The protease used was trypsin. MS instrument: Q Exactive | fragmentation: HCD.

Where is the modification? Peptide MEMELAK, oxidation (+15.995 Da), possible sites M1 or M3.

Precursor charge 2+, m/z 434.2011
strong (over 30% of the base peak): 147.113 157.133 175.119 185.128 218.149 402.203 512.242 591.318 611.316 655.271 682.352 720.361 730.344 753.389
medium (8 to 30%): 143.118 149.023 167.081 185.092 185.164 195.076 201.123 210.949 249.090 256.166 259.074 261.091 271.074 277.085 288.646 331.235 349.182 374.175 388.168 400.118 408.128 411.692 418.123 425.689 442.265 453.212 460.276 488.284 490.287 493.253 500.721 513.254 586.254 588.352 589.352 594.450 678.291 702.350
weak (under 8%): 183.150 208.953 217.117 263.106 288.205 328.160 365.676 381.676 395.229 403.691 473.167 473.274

Checked against b2 at 277.085, y5 at 591.318 and y6 at 720.361: M1 fits, no fit for M3. The modified residue is M1: M[+15.9949]EMELAK.

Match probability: 99%
Explained peaks: y1 (147.11), y2-NH3 (201.12), y2 (218.15), a2 (249.09), b2-H2O (259.07), b2 (277.09), y3 (331.24), internal MEL (374.18), precursor-CH4SO²⁺ (402.20), b3 (408.13), precursor-NH3²⁺ (425.69), y4-H2O (442.27), y4 (460.28), b4-CH4SO (473.17), b5-CH4SO (586.25), y5 (591.32), y6-H2O (702.35), y6 (720.36)